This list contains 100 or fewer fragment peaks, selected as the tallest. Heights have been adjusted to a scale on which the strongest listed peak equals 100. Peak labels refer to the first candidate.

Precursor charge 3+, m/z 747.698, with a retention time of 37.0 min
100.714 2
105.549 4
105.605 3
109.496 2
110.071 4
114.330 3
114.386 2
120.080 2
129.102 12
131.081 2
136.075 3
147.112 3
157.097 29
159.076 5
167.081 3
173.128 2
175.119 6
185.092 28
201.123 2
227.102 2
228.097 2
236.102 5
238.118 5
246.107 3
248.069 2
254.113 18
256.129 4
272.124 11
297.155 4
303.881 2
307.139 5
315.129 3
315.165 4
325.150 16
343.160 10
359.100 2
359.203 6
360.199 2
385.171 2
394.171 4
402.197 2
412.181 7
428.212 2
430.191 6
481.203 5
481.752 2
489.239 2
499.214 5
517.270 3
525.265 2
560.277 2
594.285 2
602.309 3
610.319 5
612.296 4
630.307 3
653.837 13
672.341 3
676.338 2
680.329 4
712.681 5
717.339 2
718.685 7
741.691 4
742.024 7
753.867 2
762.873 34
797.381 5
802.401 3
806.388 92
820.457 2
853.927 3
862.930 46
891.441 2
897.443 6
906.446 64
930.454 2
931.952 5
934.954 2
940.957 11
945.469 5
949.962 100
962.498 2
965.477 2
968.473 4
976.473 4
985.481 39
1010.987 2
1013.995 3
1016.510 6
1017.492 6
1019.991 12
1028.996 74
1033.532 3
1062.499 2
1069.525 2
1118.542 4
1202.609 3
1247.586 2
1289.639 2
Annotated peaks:
y19 2+: 949.962
y16 2+: 806.388
y21 2+: 1028.996
y18 2+: 906.446
y17 2+: 862.930
y20 2+: 985.481
y15 2+: 762.873
a2: 157.097
b2: 185.092
b3-H2O: 254.113
b4-H2O: 325.150
y13 2+: 653.837
y21-H2O 2+: 1019.991
y19-H2O 2+: 940.957
b3: 272.124
b4: 343.160
y22 3+: 718.685
prec-NH3 3+: 742.024
b5-H2O: 412.181
y1: 175.119
y3: 359.203
b5: 430.191
y10-NH3: 1016.510
y18-H2O 2+: 897.443
y16-H2O 2+: 797.381
int SA: 159.076
y9-NH3: 945.469
y12 2+: 610.319
int PSA-H2O: 238.118
b6-H2O: 499.214
b7-H2O: 612.296
a4: 315.165
y20-H2O 2+: 976.473
prec-H2O 3+: 741.691
int PSA: 256.129
a7: 602.309
b2-H2O: 167.081
y10 2+: 517.270
y6-NH3: 672.341
y17-H2O 2+: 853.927
y10: 1033.532
b7: 630.307
y12-NH3: 1202.609
int SAS: 246.107
int SA-CO: 131.081
a5: 402.197
int SL: 201.123
y13-NH3: 1289.639
y9: 962.498
int SAS-H2O: 228.097
y15-H2O 2+: 753.867
y9 2+: 481.752
b8: 717.339
int SL-CO: 173.128
Likeliest peptide: SPSASSLSSMSSVASSVSSRPSR
Confidence: 0.99
Next best: -
Mods: none | Elemental formula: C88H153N29O37S | Backbone bonds with an ion: 14 of 22 | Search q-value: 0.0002 | Taxon: Homo sapiens | Order not fixed by the main ion series: S9-M10, S12-V13, S15-R20, P21-S22

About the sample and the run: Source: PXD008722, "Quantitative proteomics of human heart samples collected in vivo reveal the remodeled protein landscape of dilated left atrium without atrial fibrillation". The sample is from Homo sapiens. Proteins were digested with trypsin. Instrument used: Q Exactive. Fragmentation used: HCD.